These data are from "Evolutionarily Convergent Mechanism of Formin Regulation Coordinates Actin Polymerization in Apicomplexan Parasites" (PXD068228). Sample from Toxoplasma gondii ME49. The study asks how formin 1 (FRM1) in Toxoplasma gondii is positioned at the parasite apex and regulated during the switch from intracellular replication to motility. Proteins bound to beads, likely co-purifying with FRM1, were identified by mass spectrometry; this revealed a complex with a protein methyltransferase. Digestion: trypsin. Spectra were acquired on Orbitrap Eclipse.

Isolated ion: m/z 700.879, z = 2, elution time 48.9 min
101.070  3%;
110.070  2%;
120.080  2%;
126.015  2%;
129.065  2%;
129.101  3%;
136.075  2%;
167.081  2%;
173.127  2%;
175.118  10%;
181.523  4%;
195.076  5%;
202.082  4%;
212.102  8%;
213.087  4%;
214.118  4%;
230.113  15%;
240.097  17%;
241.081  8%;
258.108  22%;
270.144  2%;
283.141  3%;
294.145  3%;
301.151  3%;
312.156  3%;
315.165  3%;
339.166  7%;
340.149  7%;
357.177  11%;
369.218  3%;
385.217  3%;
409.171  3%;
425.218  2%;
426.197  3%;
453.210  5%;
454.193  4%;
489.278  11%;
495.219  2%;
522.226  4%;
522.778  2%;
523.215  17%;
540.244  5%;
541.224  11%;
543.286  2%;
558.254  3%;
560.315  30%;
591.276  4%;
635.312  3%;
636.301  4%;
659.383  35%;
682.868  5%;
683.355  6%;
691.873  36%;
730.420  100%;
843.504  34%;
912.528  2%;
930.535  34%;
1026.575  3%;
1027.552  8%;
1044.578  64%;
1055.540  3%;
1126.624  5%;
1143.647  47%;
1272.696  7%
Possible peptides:
- QEVNSIAVASNIR - 99%
Mods: none; Chemical formula: C58H101N19O21; Intensity explained: 84%; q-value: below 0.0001; Protein match: DEAD/DEAH box helicase domain-containing protein (TGME49_309570, A0A125YHN4); Residues: 396-408; Observed mass: 1399.743 Da; Order not shown by the fragments: S10-I12
Fragment assignments: a_1 = 101.070 | y_1 = 175.118 | internal NS = 202.082 | internal VN = 214.118 | a_2 = 230.113 | b_2-H2O = 240.097 | b_2-NH3 = 241.081 | b_2 = 258.108 | internal VNS-H2O = 283.141 | internal VNS = 301.151 | internal NSI = 315.165 | b_3-H2O = 339.166 | b_3-NH3 = 340.149 | b_3 = 357.177 | y_3-NH3 = 385.217 | b_4-H2O = 453.210 | b_4-NH3 = 454.193 | y_4 = 489.278 | b_5-H2O = 540.244 | b_5-NH3 = 541.224 | y_5-NH3 = 543.286 | b_5 = 558.254 | y_5 = 560.315 | y_6 = 659.383 | prec-H2O^2 = 691.873 | y_7 = 730.420 | y_8 = 843.504 | y_9-H2O = 912.528 | y_9 = 930.535 | y_10-H2O = 1026.575 | y_10-NH3 = 1027.552 | y_10 = 1044.578 | y_11-NH3 = 1126.624 | y_11 = 1143.647 | y_12 = 1272.696